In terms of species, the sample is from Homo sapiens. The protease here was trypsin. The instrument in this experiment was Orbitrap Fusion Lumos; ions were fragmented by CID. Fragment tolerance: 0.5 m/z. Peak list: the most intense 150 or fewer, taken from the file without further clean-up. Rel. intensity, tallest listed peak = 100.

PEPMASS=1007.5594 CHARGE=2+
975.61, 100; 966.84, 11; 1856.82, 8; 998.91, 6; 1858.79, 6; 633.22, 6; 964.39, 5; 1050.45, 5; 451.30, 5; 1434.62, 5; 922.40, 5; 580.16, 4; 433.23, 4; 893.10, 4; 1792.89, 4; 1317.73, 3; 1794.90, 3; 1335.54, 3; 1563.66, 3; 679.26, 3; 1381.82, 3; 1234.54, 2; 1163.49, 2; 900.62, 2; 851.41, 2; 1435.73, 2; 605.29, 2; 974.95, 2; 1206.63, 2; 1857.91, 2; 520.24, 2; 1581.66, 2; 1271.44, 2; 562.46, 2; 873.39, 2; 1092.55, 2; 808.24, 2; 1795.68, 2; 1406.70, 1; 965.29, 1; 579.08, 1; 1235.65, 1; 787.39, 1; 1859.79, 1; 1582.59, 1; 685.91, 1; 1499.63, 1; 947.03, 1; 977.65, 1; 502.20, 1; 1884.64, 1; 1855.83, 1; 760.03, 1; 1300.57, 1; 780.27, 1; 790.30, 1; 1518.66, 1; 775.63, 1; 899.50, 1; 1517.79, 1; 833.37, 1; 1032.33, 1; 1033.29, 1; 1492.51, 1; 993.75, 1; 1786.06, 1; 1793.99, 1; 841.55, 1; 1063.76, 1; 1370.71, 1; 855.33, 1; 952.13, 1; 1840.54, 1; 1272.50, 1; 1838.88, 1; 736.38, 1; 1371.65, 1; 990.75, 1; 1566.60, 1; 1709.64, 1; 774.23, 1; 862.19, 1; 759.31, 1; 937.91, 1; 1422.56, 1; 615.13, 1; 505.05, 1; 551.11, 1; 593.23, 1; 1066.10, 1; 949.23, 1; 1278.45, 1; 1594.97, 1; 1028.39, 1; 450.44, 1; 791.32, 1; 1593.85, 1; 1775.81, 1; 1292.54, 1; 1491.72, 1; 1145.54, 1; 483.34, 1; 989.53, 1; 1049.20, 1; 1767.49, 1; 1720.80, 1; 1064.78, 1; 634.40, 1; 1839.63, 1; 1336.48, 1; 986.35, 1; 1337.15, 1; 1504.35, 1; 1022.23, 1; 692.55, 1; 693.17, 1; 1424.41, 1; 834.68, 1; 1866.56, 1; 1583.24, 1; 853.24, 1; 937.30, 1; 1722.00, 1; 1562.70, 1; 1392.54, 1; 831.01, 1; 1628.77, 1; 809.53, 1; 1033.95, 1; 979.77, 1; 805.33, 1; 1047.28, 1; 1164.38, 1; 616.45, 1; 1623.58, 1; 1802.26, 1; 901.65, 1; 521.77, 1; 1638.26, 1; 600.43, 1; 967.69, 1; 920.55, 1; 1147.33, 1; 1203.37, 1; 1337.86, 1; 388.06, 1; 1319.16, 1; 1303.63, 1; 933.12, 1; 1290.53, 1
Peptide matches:
  (tmtpro)-QSIM(ox)AIQNEVEK(tmtpro), probability 99%
Mods: a TMTpro tag on the N-terminus, oxidation on M4 and a TMTpro tag on K12; Chemical formula: C74[13C]14H150N18[15N]4O28S; Precursor error: -1.0 ppm; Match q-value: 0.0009; Protein: Alpha-actinin-2 (ACTN2, P35609); Observed mass: 2013.104 Da; Order not shown by the fragments: Q1-I3
Peaks accounted for: 451.30 [y1], 580.16 [y2], 605.29 [a3], 633.22 [b3], 634.40 [b3 M+1], 679.26 [y3], 851.41 [b5], 922.40 [y5], 964.39 [b6], 965.29 [b6 M+1], 1050.45 [y6], 1163.49 [y7], 1164.38 [y7 M+1], 1206.63 [b8], 1234.54 [y8], 1235.65 [y8 M+1], 1335.54 [b9], 1336.48 [b9 M+1], 1434.62 [b10], 1435.73 [b10 M+1]